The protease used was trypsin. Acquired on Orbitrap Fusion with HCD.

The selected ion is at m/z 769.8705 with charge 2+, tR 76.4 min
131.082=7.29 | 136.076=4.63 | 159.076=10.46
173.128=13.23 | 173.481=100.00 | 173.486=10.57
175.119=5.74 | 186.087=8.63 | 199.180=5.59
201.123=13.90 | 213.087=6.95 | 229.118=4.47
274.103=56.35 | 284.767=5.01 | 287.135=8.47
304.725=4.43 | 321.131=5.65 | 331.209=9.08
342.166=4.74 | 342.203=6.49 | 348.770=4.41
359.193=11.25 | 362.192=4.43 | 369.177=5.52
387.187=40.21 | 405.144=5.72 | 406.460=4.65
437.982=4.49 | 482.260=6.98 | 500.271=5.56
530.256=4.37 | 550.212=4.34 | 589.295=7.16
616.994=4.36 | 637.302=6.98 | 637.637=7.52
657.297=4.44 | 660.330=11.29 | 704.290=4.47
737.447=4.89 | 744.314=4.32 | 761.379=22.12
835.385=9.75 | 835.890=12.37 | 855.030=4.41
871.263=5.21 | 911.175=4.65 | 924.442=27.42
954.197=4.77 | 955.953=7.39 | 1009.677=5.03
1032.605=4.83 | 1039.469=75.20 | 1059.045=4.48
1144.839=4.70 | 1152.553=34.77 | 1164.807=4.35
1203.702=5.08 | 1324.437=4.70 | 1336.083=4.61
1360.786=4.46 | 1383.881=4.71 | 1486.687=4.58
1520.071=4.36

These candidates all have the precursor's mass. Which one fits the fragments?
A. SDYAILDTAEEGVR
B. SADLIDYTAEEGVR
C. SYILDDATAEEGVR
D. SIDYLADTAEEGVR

It's B: SADLIDYTAEEGVR. Matched b and y ion counts: 5 for A, 12 for B, 5 for C and 6 for D.

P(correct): 99%
Fragment matches: 131.082 -> a2+, 136.076 -> immonium Y, 159.076 -> b2+, 175.119 -> y1+, 201.123 -> internal DL-CO, 229.118 -> internal DL, 274.103 -> b3+, 331.209 -> y3+, 342.203 -> internal DLI, 359.193 -> a4+, 369.177 -> b4-H2O+, 387.187 -> b4+, 482.260 -> b5-H2O+, 500.271 -> b5+, 589.295 -> y5+, 660.330 -> y6+, 761.379 -> y7+, 924.442 -> y8+, 1039.469 -> y9+, 1152.553 -> y10+